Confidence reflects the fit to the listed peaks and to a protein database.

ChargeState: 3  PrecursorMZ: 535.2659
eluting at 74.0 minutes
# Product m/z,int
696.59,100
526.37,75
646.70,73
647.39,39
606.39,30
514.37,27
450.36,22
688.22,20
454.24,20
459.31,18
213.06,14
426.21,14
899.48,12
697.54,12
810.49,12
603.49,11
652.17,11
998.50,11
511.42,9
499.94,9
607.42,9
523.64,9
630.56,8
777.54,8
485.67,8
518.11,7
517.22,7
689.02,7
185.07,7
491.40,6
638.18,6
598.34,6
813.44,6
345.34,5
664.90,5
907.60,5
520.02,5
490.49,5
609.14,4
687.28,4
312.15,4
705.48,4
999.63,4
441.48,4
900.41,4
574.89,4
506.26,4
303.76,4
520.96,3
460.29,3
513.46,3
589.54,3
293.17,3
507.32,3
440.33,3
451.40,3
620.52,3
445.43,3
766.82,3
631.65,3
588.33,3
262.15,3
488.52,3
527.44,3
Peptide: [Delta:H(2)C(2)]-ADVSNRDDVFNAVR
Certainty: medium
Fragment ions: y3 (345.34) | y4 (459.31) | y5 (606.39) | y5^2 (303.76) | y6 (705.48) | y10^2 (603.49) | y11^2 (646.70) | y12^2 (696.59) | b2 (213.06) | b3 (312.15) | b8 (899.48) | b8^2 (450.36) | b9 (998.50) | b9^2 (499.94) | b11^2 (630.56) | y5-H2O (588.33) | a2 (185.07) | y4 iso1 (460.29) | y5 iso1 (607.42) | b8 iso1 (900.41) | b9 iso1 (999.63)

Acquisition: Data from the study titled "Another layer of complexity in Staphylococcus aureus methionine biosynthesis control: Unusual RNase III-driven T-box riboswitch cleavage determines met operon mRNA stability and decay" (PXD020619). Source species: Staphylococcus aureus subsp. aureus str. Newman. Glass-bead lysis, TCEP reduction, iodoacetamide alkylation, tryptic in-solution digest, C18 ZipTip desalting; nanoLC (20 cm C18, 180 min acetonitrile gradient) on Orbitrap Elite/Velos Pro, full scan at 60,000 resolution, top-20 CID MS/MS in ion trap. Protein digestion was performed with trypsin. Peptides were fragmented with CID. Expect fragment mass errors of up to 0.5 m/z.